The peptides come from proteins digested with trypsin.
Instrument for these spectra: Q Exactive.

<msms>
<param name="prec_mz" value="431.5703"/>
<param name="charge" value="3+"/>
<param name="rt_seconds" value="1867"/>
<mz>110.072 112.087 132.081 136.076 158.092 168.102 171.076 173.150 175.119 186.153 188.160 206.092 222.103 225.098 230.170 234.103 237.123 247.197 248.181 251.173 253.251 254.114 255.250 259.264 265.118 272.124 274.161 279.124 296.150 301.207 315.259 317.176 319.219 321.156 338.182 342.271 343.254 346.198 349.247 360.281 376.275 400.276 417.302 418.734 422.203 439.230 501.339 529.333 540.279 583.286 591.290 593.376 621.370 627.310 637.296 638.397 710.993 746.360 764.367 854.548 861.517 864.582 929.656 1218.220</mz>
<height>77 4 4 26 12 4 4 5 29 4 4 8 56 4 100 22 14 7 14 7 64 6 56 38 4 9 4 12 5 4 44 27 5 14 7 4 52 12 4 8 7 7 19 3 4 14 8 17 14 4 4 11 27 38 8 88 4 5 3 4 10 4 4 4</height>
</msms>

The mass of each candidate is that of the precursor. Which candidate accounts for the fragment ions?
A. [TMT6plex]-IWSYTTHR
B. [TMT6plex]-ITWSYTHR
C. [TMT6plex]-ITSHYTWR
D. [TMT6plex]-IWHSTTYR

The answer is D. For the b and y ions, the match counts are 4 for A, 2 for B, 2 for C and 8 for D.

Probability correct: 99%
Fragment ions: 110.072: imm H; 112.087: imm R-17; 136.076: imm Y; 158.092: y1-17; 175.119: y1; 225.098: internal HS; 230.170: intact tag; 237.123: internal TY-28; 265.118: internal TY; 315.259: a1; 321.156: y2-17; 338.182: y2; 343.254: b1; 418.734: b5-18^2+; 422.203: y3-17; 439.230: y3; 501.339: a2; 529.333: b2; 540.279: y4; 627.310: y5; 638.397: a3; 746.360: y6-18; 764.367: y6